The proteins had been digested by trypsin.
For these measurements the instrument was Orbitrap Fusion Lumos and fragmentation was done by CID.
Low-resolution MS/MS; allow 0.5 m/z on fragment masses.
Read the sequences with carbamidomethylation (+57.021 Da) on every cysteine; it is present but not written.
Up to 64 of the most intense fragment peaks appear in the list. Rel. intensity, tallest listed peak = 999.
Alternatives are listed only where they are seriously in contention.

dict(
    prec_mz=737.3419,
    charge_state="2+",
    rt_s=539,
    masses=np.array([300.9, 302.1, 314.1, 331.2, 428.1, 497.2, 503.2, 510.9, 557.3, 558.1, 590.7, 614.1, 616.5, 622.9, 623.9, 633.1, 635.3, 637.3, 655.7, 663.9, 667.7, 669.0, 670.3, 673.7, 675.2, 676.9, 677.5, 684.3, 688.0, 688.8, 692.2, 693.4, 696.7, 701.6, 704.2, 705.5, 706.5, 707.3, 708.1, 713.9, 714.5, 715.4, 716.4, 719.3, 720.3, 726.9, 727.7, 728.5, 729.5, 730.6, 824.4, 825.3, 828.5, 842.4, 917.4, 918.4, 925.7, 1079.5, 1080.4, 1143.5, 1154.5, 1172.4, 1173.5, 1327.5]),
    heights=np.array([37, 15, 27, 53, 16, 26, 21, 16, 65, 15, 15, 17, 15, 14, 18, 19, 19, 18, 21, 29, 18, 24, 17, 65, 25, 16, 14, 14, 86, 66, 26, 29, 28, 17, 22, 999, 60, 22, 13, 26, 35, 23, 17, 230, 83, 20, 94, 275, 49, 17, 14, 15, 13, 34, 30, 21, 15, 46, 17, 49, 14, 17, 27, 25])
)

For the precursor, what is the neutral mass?
1472.669 Da, where the mass equals 2 times (m/z − 1.00728).

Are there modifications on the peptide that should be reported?
Yes, it carries oxidation on M1.

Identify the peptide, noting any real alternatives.
M[Oxidation]GPSGGEGVEPERR
Match probability: 99%
Other candidates: none in contention

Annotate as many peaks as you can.
314.1 → y_2-NH3
331.2 → y_2
503.2 → b_6
557.3 → y_4
663.9 → y_13²⁺
728.5 → prec-H2O²⁺
842.4 → y_7
917.4 → b_10
918.4 → b_10 isotope
1143.5 → b_12

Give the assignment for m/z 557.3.
The peak at m/z 557.3 belongs to y_4, i.e. the last 4 residues (PERR), charge 1+.

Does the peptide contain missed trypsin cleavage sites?
Total missed: 1 (after R13).

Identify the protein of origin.
LIM and SH3 domain protein 1 (Lasp1, Q61792), residues 131 to 144.

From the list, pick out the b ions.
b6, b10 and b12.